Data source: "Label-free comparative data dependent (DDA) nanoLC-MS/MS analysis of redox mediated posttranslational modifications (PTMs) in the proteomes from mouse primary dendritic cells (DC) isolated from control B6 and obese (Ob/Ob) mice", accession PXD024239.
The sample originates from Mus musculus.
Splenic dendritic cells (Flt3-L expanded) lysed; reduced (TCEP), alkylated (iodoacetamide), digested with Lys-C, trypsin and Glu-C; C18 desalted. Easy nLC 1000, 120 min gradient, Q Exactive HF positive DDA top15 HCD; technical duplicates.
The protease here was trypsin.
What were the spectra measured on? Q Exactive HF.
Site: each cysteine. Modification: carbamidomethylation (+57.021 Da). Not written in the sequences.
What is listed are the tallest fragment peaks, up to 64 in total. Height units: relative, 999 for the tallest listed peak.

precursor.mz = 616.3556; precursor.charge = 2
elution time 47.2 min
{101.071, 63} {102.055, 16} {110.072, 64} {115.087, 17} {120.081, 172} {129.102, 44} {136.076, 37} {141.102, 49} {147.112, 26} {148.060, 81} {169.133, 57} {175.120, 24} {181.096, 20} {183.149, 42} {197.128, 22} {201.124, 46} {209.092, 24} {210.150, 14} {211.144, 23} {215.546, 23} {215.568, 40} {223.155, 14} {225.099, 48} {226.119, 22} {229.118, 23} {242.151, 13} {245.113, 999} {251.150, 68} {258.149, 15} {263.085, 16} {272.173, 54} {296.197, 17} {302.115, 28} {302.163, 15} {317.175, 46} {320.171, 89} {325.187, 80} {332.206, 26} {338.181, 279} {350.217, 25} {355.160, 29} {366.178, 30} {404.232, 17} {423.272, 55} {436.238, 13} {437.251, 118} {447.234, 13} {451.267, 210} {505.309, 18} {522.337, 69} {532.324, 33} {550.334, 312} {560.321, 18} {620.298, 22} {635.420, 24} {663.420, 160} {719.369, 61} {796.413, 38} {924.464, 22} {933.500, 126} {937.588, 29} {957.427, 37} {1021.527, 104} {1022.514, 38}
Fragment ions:
148.060: y_1 +E
245.113: y_2 +P
201.124: b_2 +IS
338.181: b_3 +H
451.267: b_4 +L
550.334: b_5 +V
663.420: b_6 +L
355.160: y_3-H2O
320.171: b_3-H2O
532.324: b_5-H2O
423.272: a_4
522.337: a_5
635.420: a_6
169.133: int PV-CO
183.149: int LP-CO
197.128: int PV
211.144: int LP
223.155: int HL-CO
225.099: int SH
226.119: int QP
251.150: int HL
325.187: int PVQ
350.217: int HLV
437.251: int SHLV
101.071: immonium Q
102.055: immonium E
110.072: immonium H
Assignment: ISHLVLPVQPE, 99%
PTMs: none
Precursor mass error: -0.5 ppm
Intensity explained: 70%
Cleavages seen: 7 of 10
Organism: Mus musculus
Neutral mass: 1230.697 Da
Residues whose order the peaks leave open: I1-S2, P7-Q9